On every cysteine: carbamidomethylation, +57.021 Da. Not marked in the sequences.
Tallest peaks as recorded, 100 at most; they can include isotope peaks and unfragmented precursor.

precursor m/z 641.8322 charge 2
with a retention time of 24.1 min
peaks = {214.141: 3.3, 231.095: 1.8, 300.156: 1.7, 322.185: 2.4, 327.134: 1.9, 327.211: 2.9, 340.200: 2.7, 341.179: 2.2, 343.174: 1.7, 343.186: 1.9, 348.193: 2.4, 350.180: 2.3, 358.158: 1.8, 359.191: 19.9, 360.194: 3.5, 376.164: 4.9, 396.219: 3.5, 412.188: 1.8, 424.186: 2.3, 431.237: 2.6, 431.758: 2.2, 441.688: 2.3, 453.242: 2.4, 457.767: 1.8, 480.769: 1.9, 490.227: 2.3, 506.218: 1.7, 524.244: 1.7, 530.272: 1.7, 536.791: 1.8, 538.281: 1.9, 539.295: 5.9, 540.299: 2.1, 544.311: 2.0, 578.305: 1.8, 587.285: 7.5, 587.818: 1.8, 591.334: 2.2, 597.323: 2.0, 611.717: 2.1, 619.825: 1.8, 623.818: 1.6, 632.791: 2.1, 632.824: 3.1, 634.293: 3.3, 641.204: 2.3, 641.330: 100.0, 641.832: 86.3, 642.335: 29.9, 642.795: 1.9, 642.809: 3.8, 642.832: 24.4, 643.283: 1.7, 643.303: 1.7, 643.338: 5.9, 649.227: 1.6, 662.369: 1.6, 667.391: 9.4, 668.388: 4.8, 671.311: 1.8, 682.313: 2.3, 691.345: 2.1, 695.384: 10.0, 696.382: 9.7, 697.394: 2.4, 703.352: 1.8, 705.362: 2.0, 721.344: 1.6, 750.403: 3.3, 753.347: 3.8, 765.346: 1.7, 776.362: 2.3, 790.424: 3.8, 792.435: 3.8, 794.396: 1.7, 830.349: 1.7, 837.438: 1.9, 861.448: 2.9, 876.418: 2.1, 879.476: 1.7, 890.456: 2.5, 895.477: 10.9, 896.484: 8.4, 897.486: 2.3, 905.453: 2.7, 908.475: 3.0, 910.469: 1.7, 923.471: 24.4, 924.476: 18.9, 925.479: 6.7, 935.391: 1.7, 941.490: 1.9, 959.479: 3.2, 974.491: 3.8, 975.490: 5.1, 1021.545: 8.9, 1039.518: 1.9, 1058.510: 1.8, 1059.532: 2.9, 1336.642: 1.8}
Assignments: precursor^2+ 641.83, precursor^2+ isotope 642.34, precursor^2+ 2nd isotope 642.83, b3 359.19, precursor^2+ 3rd isotope 643.34, b3 isotope 360.19, precursor-18^2+ 632.82, b7 890.46, b3-18 341.18, y5 671.31, b2 231.10, y4 524.24
Likeliest peptide: TEKPRFMFNI
Estimated confidence: 40%
Could also be: nothing close

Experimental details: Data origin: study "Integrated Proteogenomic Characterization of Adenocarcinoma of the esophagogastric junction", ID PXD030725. organism=Homo sapiens. Conditions of this sample: material: esophagogastric junction tissue. Peptides were produced with trypsin as the protease. Mass spectrometer: autoflex.